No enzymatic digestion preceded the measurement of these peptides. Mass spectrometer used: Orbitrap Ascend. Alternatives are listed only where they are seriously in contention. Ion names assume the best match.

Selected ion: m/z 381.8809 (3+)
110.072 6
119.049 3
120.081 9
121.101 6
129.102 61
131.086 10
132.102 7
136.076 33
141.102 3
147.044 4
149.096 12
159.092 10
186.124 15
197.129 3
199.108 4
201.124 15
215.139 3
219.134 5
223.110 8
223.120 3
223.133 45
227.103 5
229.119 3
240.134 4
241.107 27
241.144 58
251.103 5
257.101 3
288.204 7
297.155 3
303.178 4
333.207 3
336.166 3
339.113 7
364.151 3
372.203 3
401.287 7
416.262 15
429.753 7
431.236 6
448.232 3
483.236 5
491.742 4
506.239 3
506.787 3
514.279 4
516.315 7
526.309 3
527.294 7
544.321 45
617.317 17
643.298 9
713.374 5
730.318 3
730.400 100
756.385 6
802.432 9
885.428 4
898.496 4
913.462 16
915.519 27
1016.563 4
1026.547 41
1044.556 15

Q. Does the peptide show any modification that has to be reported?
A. No reportable modification.

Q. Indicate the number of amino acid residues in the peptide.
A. A total of 9 residues.

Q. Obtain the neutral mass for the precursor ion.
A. Computed: 1142.621 Da. Method: (m/z − 1.00728) × 3.

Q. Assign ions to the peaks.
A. y1 = 132.102; imm W = 159.092; internal GK = 186.124; b4-NH3²⁺ = 199.108; a2 = 201.124; b2 = 229.119; y2 = 288.204; internal GKW = 372.203; y3 = 416.262; y6²⁺ = 429.753; y4-H2O = 526.309; y4-NH3 = 527.294; y4 = 544.321; y5-NH3 = 713.374; y5 = 730.400; y7-NH3 = 898.496; y7 = 915.519; y8-H2O = 1026.547; y8 = 1044.556

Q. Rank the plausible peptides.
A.
- VEGKWQQRL - confident, 99%
Looks chimeric with: YPELHERAM, charge 3, m/z 382.52; its peaks: y4 = 506.239; y5 = 643.298; y6 = 756.385; y7 = 885.428